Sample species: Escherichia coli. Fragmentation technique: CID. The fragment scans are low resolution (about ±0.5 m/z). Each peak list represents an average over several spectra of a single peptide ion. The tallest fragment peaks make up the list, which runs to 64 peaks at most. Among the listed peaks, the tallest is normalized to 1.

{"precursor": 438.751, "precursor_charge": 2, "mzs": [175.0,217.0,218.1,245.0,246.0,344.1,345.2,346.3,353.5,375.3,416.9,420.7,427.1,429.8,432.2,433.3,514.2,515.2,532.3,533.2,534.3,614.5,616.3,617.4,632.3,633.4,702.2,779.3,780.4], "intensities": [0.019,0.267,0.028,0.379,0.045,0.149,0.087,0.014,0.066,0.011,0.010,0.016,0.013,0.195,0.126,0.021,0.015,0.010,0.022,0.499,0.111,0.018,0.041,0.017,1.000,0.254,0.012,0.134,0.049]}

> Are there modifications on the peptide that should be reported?
None to report.

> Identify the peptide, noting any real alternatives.
* PFVTSGIR [99%]

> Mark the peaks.
| m/z | ion |
|---|---|
| 632.3 | y6 |
| 533.2 | y5 |
| 245.0 | b2 |
| 217.0 | a2 |
| 633.4 | y6 isotope |
| 429.8 | prec-H2O++ |
| 344.1 | b3 |
| 779.3 | y7 |
| 432.2 | y4 |
| 534.3 | y5 isotope |
| 780.4 | y7 isotope |
| 532.3 | b5 |
| 433.3 | y4 isotope |
| 175.0 | y1 |
| 514.2 | b5-H2O |
| 427.1 | b4-H2O |

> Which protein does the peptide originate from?
Serine hydroxymethyltransferase (glyA, P0A825), residues 356 to 363.

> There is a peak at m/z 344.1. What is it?
The peak at m/z 344.1 comes from b3, that is, the first 3 residues (PFV), charge 1+.

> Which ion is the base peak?
The signal at m/z 632.3 is annotated y6: the last 6 residues (VTSGIR), charge 1+.

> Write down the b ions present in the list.
b2, b3 and b5.